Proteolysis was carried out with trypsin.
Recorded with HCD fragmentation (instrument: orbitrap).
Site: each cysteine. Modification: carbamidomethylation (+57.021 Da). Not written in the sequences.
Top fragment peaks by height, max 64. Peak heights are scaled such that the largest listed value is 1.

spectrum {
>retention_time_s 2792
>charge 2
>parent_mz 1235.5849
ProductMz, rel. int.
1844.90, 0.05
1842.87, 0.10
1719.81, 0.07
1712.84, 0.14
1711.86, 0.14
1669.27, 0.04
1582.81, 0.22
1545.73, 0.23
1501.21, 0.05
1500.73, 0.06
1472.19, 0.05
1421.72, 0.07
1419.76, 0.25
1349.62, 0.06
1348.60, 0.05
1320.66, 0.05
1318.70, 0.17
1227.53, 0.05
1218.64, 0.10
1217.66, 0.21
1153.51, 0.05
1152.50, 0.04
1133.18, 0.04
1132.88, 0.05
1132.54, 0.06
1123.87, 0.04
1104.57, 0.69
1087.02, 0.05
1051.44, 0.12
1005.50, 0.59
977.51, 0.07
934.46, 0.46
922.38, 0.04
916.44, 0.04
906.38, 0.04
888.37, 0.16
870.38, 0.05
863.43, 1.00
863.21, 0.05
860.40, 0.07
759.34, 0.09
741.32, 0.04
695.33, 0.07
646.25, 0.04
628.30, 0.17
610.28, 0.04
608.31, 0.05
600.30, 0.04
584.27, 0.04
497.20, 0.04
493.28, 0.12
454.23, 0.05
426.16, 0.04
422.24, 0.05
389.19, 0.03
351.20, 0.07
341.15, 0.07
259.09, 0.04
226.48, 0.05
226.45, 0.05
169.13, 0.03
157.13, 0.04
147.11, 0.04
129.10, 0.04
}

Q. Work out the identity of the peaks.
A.
ion	m/z
y1-H2O	129.10
y1	147.11
a2	157.13
int. EE	259.09
y3	351.20
y4	422.24
y5	493.28
a7	600.30
y6	608.31
b7-H2O	610.28
b7	628.30
y7	695.33
b8-H2O	741.32
b8	759.34
y9	863.43
b9-H2O	870.38
b9	888.37
y10-H2O	916.44
y10	934.46
y11	1005.50
b10	1051.44
y12	1104.57
b11	1152.50
b11 13C	1153.51
y13	1217.66
y14	1318.70
b13-H2O	1348.60
y15	1419.76
y16	1582.81
y17	1711.86
y18	1842.87
b19-H2O	1844.90

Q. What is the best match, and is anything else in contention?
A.
- ALEEGGAMEYTTIVAAPASDAAGFK	0.90

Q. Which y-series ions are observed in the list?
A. y1, y3, y4, y5, y6, y7, y9, y10, y11, y12, y13, y14, y15, y16, y17 and y18.